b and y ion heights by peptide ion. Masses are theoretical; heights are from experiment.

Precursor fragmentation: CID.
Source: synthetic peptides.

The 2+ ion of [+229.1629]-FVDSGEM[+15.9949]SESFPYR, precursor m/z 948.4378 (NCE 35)
1721.757, 0.04 b13
1519.637, 0.09 y13
1461.641, 0.09 b11
1420.568, 0.10 y12
1314.572, 0.04 b10
1305.542, 0.59 y11
1227.540, 0.15 b9
1218.510, 0.05 y10
1098.497, 0.02 b8
1032.446, 0.07 y8
1011.465, 0.03 b7
885.410, 0.06 y7
864.430, 0.16 b6
798.378, 0.03 y6
735.387, 0.03 b5
678.366, 0.06 b4
669.336, 0.30 y5
591.334, 1.00 b3
582.303, 0.05 y4
476.307, 0.12 b2
435.235, 0.08 y3
377.239, 0.15 b1

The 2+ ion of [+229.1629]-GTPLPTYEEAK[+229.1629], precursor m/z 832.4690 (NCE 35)
1377.746, 0.05 y10
1288.662, 0.10 b10
1276.699, 0.70 y9
1217.625, 0.20 b9
1179.646, 0.06 y8
1088.583, 0.15 b8
1066.562, 1.00 y7
969.509, 0.07 y6
959.540, 0.06 b7
868.461, 0.14 y5
796.477, 0.06 b6
705.398, 0.15 y4
689.377, 0.02 y10^2
638.853, 0.01 y9^2
598.376, 0.47 b4
576.355, 0.21 y3
533.785, 0.07 y7^2
485.292, 0.02 b3
447.313, 0.28 y2
388.239, 0.31 b2
376.276, 0.14 y1
287.192, 0.09 b1

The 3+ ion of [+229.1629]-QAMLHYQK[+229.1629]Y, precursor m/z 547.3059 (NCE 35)
967.520, 0.02 y5
830.461, 0.44 y4
810.449, 0.13 b5
673.390, 0.63 b4
667.398, 0.39 y3
641.844, 0.01 y8^2
560.306, 0.15 b3
551.289, 0.05 b7^2
540.806, 0.09 y6^2
539.339, 0.25 y2
487.260, 1.00 b6^2
484.264, 0.13 y5^2
429.266, 0.04 b2
415.734, 0.03 y4^2
405.728, 0.70 b5^2
358.229, 0.02 b1
182.081, 0.01 y1

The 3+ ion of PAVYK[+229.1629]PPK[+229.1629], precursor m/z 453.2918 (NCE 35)
788.487, 0.04 b5
630.908, 0.06 y7^2
595.389, 0.19 y6^2
570.381, 0.53 y3
545.855, 0.20 y5^2
491.800, 0.01 b7^2
473.328, 0.09 y2
464.323, 0.07 y4^2
443.273, 0.14 b6^2
431.229, 0.09 b4
394.747, 1.00 b5^2
376.276, 0.11 y1
285.694, 0.11 y3^2
268.166, 0.04 b3
237.168, 0.01 y2^2
169.097, 0.06 b2

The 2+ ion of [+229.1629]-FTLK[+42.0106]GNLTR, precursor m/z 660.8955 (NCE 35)
1146.672, 0.31 b8
1045.624, 0.27 b7
944.552, 1.00 y8
932.540, 0.48 b6
843.505, 0.35 y7
818.497, 0.21 b5
761.476, 0.56 b4
730.421, 0.36 y6
591.370, 0.28 b3
573.840, 0.14 b8^2
560.315, 0.30 y5
523.316, 0.20 b7^2
503.294, 0.04 y4
478.286, 0.27 b2
466.774, 0.02 b6^2
409.752, 0.02 b5^2
389.251, 0.03 y3
381.242, 0.08 b4^2
377.239, 0.34 b1
365.714, 0.02 y6^2
276.167, 0.03 y2

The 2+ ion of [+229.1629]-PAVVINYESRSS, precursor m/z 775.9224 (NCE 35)
1224.622, 0.14 y11
1202.662, 0.07 b9
1153.585, 0.32 y10
1115.630, 0.84 b8
1054.516, 0.87 y9
986.587, 0.25 b7
955.448, 0.59 y8
842.364, 0.29 y7
823.524, 0.51 b6
728.321, 0.16 y6
723.401, 1.00 b11^2
709.481, 0.78 b5
679.885, 1.00 b10^2
612.815, 0.02 y11^2
596.397, 0.79 b4
565.258, 0.05 y5
497.328, 0.74 b3
436.215, 0.69 y4
398.260, 0.52 b2
349.183, 0.06 y3
327.223, 0.02 b1

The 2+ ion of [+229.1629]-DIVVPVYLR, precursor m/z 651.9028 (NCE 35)
1128.687, 0.19 b8
1015.603, 0.30 b7
958.608, 0.63 y8
852.539, 0.52 b6
845.524, 0.59 y7
753.471, 0.06 b5
746.456, 0.37 y6
656.418, 0.58 b4
647.388, 0.19 y5
557.350, 1.00 b3
550.335, 0.02 y4
458.281, 0.48 b2
451.266, 0.04 y3
345.197, 0.71 b1
288.203, 0.02 y2